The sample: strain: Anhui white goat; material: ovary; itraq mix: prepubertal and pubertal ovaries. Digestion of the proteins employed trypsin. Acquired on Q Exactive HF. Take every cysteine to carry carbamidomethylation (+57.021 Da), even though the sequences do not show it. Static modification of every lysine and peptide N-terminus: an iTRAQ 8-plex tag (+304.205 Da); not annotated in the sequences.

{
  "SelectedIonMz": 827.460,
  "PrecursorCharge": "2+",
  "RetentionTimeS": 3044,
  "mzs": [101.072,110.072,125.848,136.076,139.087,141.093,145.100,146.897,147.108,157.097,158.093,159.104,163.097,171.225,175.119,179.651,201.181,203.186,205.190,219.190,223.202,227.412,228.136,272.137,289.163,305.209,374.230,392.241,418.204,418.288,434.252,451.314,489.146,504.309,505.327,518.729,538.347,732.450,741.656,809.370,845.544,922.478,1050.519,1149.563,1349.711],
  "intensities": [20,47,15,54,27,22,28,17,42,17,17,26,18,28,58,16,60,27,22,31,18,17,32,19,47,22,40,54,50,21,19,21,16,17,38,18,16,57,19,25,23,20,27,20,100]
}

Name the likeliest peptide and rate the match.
{"SLVQIIYDENR": "high"}

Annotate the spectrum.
[(101.072, "immonium Q"), (136.076, "immonium Y"), (158.093, "y1-NH3"), (175.119, "y1"), (272.137, "y2-NH3"), (289.163, "y2"), (305.209, "cleaved tag"), (392.241, "b1"), (418.204, "y3"), (505.327, "b2"), (732.450, "b4"), (809.370, "y6"), (845.544, "b5"), (922.478, "y7"), (1050.519, "y8")]

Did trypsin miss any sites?
The peptide contains none.

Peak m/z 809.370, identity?
That peak, m/z 809.370, is y6: the last 6 residues (IYDENR), charge 1+.

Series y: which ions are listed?
y1, y2, y3, y6, y7 and y8.

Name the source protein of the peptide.
Nuclear receptor corepressor 2 (NCOR2, A0A452E1G4), residues 237 to 247.